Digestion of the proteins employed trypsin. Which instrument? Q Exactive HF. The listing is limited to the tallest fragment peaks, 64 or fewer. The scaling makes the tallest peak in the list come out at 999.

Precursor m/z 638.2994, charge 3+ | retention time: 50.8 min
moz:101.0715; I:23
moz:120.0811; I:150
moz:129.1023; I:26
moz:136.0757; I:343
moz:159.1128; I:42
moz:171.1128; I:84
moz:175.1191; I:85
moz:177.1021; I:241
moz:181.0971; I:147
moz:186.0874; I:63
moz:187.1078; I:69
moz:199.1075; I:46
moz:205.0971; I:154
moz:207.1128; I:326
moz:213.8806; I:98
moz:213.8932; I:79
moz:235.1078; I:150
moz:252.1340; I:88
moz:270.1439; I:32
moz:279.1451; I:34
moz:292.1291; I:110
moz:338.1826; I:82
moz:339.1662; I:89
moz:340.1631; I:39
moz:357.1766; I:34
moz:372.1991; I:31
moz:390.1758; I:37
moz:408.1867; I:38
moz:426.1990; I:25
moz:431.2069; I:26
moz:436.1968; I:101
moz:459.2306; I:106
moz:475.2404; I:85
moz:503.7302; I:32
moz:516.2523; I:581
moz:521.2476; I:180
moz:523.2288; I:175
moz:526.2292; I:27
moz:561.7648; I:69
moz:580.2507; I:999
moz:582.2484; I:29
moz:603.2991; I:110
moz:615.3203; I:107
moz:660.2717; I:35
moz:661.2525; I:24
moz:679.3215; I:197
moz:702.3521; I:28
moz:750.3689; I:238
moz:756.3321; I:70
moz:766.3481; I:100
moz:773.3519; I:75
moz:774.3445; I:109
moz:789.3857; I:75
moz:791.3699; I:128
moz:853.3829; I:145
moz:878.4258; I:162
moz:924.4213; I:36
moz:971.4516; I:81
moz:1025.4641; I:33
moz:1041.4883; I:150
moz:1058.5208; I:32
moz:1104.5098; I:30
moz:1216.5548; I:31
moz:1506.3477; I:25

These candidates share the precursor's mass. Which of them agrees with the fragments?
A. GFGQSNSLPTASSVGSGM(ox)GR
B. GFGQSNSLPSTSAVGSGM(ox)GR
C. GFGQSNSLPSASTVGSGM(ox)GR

A, i.e. GFGQSNSLPTASSVGSGM(ox)GR. Looking at matched b and y ions, we get 14 for A, 12 for B and 11 for C.

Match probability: 99%
Labelled peaks: y6+ at 580.2507 | y6-CH4SO+ at 516.2523 | a2+ at 177.1021 | y7+ at 679.3215 | y5+ at 523.2288 | b2+ at 205.0971 | immonium F at 120.0811 | internal PT-H2O at 181.0971 | y9+ at 853.3829 | b8+ at 791.3699 | b8-NH3+ at 774.3445 | y7-CH4SO+ at 615.3203 | y5-CH4SO+ at 459.2306 | y4+ at 436.1968 | y8+ at 766.3481 | internal PTA-H2O at 252.1340 | y1+ at 175.1191 | internal PT-CO at 171.1128 | b10-H2O+ at 971.4516 | b8-H2O+ at 773.3519 | y9-CH4SO+ at 789.3857 | y12++ at 561.7648 | internal SV at 187.1078 | internal GQ at 186.0874 | internal PT at 199.1075 | internal SV-CO at 159.1128 | y7++ at 340.1631 | b4+ at 390.1758 | y10+ at 924.4213 | b7-H2O+ at 660.2717 | internal PTAS at 357.1766 | y11+ at 1025.4641 | internal PTA at 270.1439 | y12-CH4SO+ at 1058.5208 | b13-H2O+ at 1216.5548 | y4-CH4SO+ at 372.1991 | y12-H2O+ at 1104.5098 | y8-CH4SO+ at 702.3521 | b7-NH3+ at 661.2525 | immonium Q at 101.0715
Likely also present: SFYQFQHYR, charge 2, m/z 638.30; its peaks: b2+ at 235.1078 | y2+ at 338.1826 | y3+ at 475.2404 | b4+ at 526.2292 | y4+ at 603.2991 | y5+ at 750.3689 | y6+ at 878.4258 | y7+ at 1041.4883